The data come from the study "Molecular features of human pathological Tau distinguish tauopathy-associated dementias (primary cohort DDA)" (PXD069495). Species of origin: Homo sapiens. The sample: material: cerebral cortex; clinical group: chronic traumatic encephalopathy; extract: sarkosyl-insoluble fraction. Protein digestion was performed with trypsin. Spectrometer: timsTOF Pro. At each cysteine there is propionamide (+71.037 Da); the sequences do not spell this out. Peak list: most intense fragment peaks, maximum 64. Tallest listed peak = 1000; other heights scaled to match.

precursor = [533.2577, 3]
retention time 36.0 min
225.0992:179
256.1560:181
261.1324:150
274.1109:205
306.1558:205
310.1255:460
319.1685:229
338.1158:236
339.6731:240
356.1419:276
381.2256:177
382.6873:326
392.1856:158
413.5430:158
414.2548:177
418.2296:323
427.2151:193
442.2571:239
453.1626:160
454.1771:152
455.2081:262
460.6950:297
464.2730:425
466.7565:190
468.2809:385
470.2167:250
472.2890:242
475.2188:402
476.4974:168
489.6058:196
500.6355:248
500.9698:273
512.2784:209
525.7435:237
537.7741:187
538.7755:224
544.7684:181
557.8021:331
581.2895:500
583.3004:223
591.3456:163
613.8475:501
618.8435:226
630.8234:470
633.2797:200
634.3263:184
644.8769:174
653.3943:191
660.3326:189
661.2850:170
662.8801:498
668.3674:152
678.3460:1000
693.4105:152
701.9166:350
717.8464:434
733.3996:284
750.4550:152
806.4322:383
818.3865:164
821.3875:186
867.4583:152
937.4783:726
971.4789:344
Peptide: YCVSHMKPYVDGK, probability 0.99
PTMs: only the fixed ones; Elemental formula: C71H108N18O20S2; Calculated mass: 1596.7429 Da; Bond coverage: 8 of 12; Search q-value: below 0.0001; Protein: Spectrin alpha chain, non-erythrocytic 1 (SPTAN1, Q13813); Organism: Homo sapiens; Peptide ends: one end was not made by the enzyme; Order not shown by the fragments: V3-S4, V10-K13
Fragment ions: a2 at 310.1255 | b2 at 338.1158 | y6 2+ at 339.6731 | y4 at 418.2296 | internal VSHM at 455.2081 | internal PYVD at 475.2188 | y9 2+ at 537.7741 | y5 at 581.2895 | y11 2+ at 630.8234 | a5 at 633.2797 | y6-H2O at 660.3326 | b5 at 661.2850 | y6 at 678.3460 | y12 2+ at 717.8464 | y7 at 806.4322 | y8 at 937.4783